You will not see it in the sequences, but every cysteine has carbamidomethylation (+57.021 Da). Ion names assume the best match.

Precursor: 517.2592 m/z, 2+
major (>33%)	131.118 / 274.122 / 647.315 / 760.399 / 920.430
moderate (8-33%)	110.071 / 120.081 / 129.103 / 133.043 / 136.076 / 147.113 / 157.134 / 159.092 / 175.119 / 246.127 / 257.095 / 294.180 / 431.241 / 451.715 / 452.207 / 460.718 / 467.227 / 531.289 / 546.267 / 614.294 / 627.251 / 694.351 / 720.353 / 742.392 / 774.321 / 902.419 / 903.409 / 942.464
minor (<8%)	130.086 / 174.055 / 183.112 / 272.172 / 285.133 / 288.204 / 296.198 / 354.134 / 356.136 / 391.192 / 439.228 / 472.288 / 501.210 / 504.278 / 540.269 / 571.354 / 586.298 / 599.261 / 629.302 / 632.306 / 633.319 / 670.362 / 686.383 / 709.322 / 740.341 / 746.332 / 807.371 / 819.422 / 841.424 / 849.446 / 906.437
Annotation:
| m/z | ion |
|---|---|
| 147.113 | y1 +K |
| 294.180 | y2 +F |
| 431.241 | y3 +H |
| 546.267 | y4 +D |
| 647.315 | y5 +T |
| 760.399 | y6 +L |
| 920.430 | y7 +C |
| 460.718 | y7 2+ |
| 274.122 | b2 +IC |
| 740.341 | b6 |
| 129.103 | y1-H2O |
| 130.086 | y1-NH3 |
| 629.302 | y5-H2O |
| 742.392 | y6-H2O |
| 902.419 | y7-H2O |
| 903.409 | y7-NH3 |
| 451.715 | y7-H2O 2+ |
| 452.207 | y7-NH3 2+ |
| 246.127 | a2 |
| 285.133 | HF internal |
| 467.227 | LTDH internal |
| 501.210 | TDHF internal |
| 110.071 | imm(H) |
| 120.081 | imm(F) |
| 133.043 | imm(C(cam)) |
Best hit: ICLTDHFK
Confidence in the match: 0.99
Could also be: n/a
PTMs: only the fixed ones
Monoisotopic mass: 1032.5063 Da
Error: -2.3 ppm
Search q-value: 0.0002
Protein match: Ubiquitin-fold modifier-conjugating enzyme 1 (Ufc1, Q9CR09)
Order not shown by the fragments: none

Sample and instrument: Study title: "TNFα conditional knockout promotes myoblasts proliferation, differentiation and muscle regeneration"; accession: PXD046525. The analysed material came from Mus musculus. Enzyme: trypsin. Instrument: Orbitrap Exploris 480, HCD.